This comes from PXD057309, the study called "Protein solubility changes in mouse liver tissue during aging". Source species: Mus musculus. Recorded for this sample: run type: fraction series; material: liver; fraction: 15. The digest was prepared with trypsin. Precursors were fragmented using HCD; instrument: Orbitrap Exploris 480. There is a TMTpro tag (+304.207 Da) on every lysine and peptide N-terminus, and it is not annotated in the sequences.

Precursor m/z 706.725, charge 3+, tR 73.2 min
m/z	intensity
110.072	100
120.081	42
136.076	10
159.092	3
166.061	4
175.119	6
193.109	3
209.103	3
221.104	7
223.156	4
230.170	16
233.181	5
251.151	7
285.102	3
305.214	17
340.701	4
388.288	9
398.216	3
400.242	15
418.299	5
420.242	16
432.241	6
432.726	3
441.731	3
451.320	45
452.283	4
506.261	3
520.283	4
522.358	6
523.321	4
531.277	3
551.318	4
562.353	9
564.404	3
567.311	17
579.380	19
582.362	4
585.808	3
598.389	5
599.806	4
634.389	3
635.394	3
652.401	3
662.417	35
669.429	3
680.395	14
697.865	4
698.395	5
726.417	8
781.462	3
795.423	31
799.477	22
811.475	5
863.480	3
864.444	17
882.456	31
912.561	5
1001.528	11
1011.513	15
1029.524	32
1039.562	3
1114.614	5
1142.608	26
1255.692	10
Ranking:
1. DFIDSFLIHM(ox)QK (confidence 99%)
Calculated monoisotopic mass: 2117.1476 Da; Explained intensity: 78%; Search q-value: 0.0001; Protein's organism: Mus musculus
Labelled peaks:
110.072	100	H immonium
120.081	42	F immonium
136.076	10	?
159.092	3	?
166.061	4	?
175.119	6	?
193.109	3	?
209.103	3	?
221.104	7	?
223.156	4	internal-IH-CO
230.170	16	?
233.181	5	?
251.151	7	internal-IH
285.102	3	internal-HM(ox)
305.214	17	tag ion
340.701	4	?
388.288	9	?
398.216	3	?
400.242	15	y4-CH4SO(2+)
418.299	5	?
420.242	16	b1
432.241	6	y4(2+)
432.726	3	?
441.731	3	?
451.320	45	y1
452.283	4	?
506.261	3	?
520.283	4	?
522.358	6	?
523.321	4	?
531.277	3	?
551.318	4	?
562.353	9	y2-NH3
564.404	3	?
567.311	17	b2
579.380	19	y2
582.362	4	?
585.808	3	?
598.389	5	?
599.806	4	?
634.389	3	?
635.394	3	?
652.401	3	a3
662.417	35	y3-CH4SO
669.429	3	?
680.395	14	b3
697.865	4	?
698.395	5	?
726.417	8	y3
781.462	3	?
795.423	31	b4
799.477	22	y4-CH4SO
811.475	5	?
863.480	3	y4
864.444	17	b5-H2O
882.456	31	b5
912.561	5	y5-CH4SO
1001.528	11	a6
1011.513	15	b6-H2O
1029.524	32	b6
1039.562	3	?
1114.614	5	a7
1142.608	26	b7
1255.692	10	b8